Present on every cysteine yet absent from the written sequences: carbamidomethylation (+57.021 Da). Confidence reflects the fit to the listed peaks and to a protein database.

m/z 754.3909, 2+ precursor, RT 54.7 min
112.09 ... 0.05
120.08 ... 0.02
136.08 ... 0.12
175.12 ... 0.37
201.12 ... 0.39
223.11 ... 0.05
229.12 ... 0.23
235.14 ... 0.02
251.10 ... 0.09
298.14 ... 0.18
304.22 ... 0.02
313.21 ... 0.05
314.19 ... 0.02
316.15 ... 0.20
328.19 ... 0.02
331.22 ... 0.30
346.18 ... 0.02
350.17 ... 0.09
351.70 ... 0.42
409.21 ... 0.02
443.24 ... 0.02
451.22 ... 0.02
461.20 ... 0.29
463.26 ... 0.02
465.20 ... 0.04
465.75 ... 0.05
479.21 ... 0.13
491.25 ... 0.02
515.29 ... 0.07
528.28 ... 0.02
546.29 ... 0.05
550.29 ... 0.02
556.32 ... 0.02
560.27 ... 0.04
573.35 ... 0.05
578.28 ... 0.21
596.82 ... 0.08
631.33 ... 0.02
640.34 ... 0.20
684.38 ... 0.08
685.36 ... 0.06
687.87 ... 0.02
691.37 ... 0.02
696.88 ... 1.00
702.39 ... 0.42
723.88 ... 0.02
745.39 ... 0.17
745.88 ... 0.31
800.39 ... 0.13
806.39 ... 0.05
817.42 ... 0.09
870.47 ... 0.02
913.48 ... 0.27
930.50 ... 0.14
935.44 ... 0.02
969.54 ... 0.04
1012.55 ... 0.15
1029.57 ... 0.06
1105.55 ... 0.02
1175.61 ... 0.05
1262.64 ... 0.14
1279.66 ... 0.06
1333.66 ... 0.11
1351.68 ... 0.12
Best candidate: DISYVIDELERR
Assignment confidence: almost certain, 99%
Could also be: none
PTMs: none; Chemical formula: C65H106N18O23; Theoretical neutral mass: 1506.7678 Da; Precursor error: -0.4 ppm; Bonds covered: 10 of 11; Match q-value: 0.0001; Source protein: Slr1506 protein (slr1506, P73946); Protein's organism: Synechocystis sp.; Precursor neutral mass: 1506.767 Da; Stretches of unproven order: L9-E10
Peak identities: [(696.88, "y11^2"), (702.39, "y5"), (201.12, "a2"), (175.12, "y1"), (745.88, "p-17^2"), (331.22, "y2"), (461.20, "b4-18"), (913.48, "y7-17"), (229.12, "b2"), (578.28, "b5"), (316.15, "b3"), (640.34, "y10^2"), (298.14, "b3-18"), (745.39, "p-18^2"), (1012.55, "y8-17"), (1262.64, "y10-17"), (930.50, "y7"), (800.39, "y6-17"), (479.21, "b4"), (136.08, "Y immonium"), (1333.66, "b11"), (350.17, "int. SYV"), (817.42, "y6"), (251.10, "int. SY"), (596.82, "y9^2"), (684.38, "y5-18"), (515.29, "y8^2"), (1279.66, "y10"), (1029.57, "y8"), (685.36, "y5-17"), (465.75, "y7^2"), (573.35, "y4"), (112.09, "R-17 immonium"), (1175.61, "y9-17"), (313.21, "y2-18"), (806.39, "b7"), (223.11, "int. SY-28"), (560.27, "b5-18"), (550.29, "a5"), (528.28, "int. ELER"), (409.21, "y6^2"), (687.87, "y11-18^2"), (491.25, "int. YVID"), (691.37, "b6"), (443.24, "y3-17"), (328.19, "int. VID"), (556.32, "y4-17"), (314.19, "y2-17"), (451.22, "a4"), (463.26, "int. ISYV"), (631.33, "y10-18^2"), (935.44, "b8")]

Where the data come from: Biological source: Synechocystis sp. PCC 6803 substr. GT-I. The protease here was trypsin. Precursors were fragmented using HCD; instrument: Q Exactive HF.